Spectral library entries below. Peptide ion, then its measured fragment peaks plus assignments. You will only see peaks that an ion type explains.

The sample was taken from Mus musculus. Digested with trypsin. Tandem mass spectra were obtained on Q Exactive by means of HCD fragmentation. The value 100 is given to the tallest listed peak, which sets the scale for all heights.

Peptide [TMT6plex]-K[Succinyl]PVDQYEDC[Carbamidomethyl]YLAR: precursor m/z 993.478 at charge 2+
136.076 : 18.0% Y immonium / 175.119 : 21.7% y1 / 230.171 : 100.0% intact tag
430.288 : 4.8% a1 / 458.282 : 79.3% b1 / 682.336 : 40.7% y5
769.429 : 5.9% b4 / 926.397 : 4.7% y7 / 1528.672 : 5.7% y12
Est. probability: 90%

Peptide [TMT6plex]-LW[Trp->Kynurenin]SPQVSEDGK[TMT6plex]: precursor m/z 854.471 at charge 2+
226.119 : 8.4% internal-PQ / 230.170 : 100.0% intact tag / 315.260 : 21.4% a1
325.186 : 1.7% internal-PQV / 343.255 : 21.0% b1 / 376.276 : 15.6% y1
433.298 : 58.0% y2 / 533.329 : 27.8% b2 / 548.324 : 8.7% y3
592.365 : 11.0% a3 / 620.361 : 18.9% b3 / 764.399 : 10.9% y5
817.477 : 1.8% a5 / 845.470 : 6.6% b5 / 863.468 : 8.1% y6
944.536 : 1.7% b6 / 945.544 : 1.8% b6 13C / 1088.584 : 14.4% y8
1175.602 : 1.8% y9 / 1275.632 : 5.4% b9 / 1348.663 : 3.4% y10-NH3
Est. probability: 90%

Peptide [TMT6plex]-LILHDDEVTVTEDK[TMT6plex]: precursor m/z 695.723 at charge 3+
110.072 : 48.4% H immonium / 230.170 : 100.0% intact tag / 315.260 : 6.9% a1
343.254 : 18.7% b1 / 353.744 : 11.5% b4++ / 376.276 : 55.9% y1
411.259 : 24.8% b5++ / 456.338 : 24.3% b2 / 468.772 : 68.4% b6++
491.303 : 16.5% y2 / 533.293 : 29.7% b7++ / 569.423 : 43.4% b3
602.335 : 6.8% y3-H2O / 620.345 : 10.0% y3 / 624.343 : 7.9% b9-H2O++
721.394 : 16.7% y4 / 820.461 : 7.8% y5 / 921.507 : 8.7% y6
Est. probability: 99%